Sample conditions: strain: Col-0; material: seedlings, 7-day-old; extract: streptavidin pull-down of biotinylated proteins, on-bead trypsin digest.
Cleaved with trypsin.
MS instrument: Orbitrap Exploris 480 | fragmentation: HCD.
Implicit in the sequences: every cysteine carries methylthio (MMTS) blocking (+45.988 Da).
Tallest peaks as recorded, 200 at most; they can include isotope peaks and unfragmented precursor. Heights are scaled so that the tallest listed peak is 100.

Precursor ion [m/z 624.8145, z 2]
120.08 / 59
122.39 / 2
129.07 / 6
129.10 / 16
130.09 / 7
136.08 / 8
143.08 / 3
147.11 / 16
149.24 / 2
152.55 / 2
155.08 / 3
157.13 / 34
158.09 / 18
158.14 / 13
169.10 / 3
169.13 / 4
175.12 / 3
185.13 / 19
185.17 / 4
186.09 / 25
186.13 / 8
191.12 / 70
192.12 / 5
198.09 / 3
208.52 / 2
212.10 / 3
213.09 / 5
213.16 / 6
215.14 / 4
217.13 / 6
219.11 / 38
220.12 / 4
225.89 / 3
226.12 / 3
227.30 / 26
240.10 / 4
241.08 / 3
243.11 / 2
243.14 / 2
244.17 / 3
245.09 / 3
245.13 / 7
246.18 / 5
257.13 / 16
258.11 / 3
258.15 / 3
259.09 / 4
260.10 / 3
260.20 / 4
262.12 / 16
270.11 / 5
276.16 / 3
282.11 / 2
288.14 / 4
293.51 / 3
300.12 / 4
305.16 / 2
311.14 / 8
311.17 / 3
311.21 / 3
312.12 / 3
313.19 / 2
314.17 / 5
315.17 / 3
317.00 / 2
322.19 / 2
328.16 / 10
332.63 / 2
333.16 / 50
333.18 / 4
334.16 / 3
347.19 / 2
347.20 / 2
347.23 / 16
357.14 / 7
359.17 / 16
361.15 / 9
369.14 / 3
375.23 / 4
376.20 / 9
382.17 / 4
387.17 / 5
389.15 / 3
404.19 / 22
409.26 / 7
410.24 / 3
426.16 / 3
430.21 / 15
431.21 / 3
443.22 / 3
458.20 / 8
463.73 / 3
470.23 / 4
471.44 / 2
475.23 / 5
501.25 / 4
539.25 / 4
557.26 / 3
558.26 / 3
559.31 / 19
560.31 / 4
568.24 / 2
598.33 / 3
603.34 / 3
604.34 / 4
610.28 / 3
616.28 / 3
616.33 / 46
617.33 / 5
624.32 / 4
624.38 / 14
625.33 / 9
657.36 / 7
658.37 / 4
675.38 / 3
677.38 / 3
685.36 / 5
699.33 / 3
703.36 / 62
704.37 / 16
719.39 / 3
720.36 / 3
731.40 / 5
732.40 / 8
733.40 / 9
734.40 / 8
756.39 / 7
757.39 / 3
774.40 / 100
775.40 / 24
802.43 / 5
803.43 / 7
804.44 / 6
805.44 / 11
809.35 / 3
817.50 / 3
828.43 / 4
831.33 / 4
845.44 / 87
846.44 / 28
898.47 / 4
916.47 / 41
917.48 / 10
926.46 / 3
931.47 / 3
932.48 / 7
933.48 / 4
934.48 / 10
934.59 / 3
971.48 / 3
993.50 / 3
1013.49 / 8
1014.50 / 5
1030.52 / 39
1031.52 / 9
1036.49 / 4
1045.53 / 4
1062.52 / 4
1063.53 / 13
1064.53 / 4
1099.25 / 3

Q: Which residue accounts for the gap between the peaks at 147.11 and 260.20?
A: A gap of 113.09 fits leucine or isoleucine (L/I), residue mass 113.08.

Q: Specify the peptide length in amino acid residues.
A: Number of residues: 13.

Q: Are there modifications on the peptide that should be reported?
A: No, there is none to report.

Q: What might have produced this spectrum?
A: AFNAAASGPDSLK (very strong)

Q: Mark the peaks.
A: 120.08 imm(F), 129.10 y1-H2O, 130.09 y1-NH3, 143.08 internal-AA, 147.11 y1, 155.08 internal-GP, 158.09 internal-NA-CO, 186.09 internal-NA, 191.12 a2, 192.12 a2 isotope, 213.09 internal-PD, 219.11 b2, 220.12 b2 isotope, 257.13 internal-NAA, 260.20 y2, 262.12 internal-FN, 270.11 internal-GPD, 282.11 internal-PDS-H2O, 300.12 internal-PDS, 305.16 a3, 328.16 internal-NAAA, 333.16 b3, 334.16 b3 isotope, 347.23 y3, 357.14 internal-SGPD, 376.20 a4, 387.17 b4-NH3, 404.19 b4, 458.20 b5-NH3, 475.23 b5, 559.31 y5, 560.31 y5 isotope, 598.33 y6-H2O, 616.28 b7-NH3, 616.33 y6, 617.33 y6 isotope, 685.36 y7-H2O, 703.36 y7, 704.37 y7 isotope, 756.39 y8-H2O, 774.40 y8, 775.40 y8 isotope, 845.44 y9, 846.44 y9 isotope, 898.47 y10-H2O, 916.47 y10, 917.48 y10 isotope, 1013.49 y11-NH3, 1014.50 y11-NH3 isotope, 1030.52 y11, 1031.52 y11 isotope

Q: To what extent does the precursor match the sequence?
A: Expected m/z 624.8146; deviation -0.1 ppm.

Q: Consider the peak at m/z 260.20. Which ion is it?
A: Ion: y2. m/z: 260.20. Corresponds to the last 2 residues (LK), charge 1+.